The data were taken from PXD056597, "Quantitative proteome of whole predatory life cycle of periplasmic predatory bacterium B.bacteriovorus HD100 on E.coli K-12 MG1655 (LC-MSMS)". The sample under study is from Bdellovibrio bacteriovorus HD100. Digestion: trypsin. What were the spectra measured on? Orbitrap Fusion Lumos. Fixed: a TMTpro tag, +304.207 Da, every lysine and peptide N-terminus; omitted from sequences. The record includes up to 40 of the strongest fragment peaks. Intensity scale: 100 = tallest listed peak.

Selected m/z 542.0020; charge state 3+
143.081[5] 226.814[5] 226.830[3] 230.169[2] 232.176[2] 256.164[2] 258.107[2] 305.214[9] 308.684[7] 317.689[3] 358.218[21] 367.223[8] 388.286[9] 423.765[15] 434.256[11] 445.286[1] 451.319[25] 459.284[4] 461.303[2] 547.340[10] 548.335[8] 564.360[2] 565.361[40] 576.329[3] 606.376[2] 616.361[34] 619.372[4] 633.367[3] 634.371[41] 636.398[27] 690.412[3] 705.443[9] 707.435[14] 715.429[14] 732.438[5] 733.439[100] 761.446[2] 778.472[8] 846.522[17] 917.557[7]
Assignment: EISVLAAANK
ID confidence: secure, 99%
PTMs: only the fixed ones
Molecular formula: C60[13C]14H128N14[15N]4O21
Calculated monoisotopic mass: 1622.9853 Da
Mass error: -0.7 ppm
Explained intensity: 80%
Cleavages seen: 9 of 9
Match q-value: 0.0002
Protein match: Two-component response regulator (Bd2402, Q6MKI8)
Organism: Bdellovibrio bacteriovorus
Observed mass: 1622.984 Da
Identified fragments: b4 (733.439), b3 (634.371), y2 (565.361), b3-H2O (616.361), y3 (636.398), y1 (451.319), b5 (846.522), y4 (707.435), b4-H2O (715.429), b1 (434.256), b2 (547.340), a4 (705.443), intact tag (305.214), y2-NH3 (548.335), y5 (778.472), b6 (917.557), internal AA (143.081), y3-NH3 (619.372), y4-NH3 (690.412), y5-NH3 (761.446), a3 (606.376), internal LAA (256.164)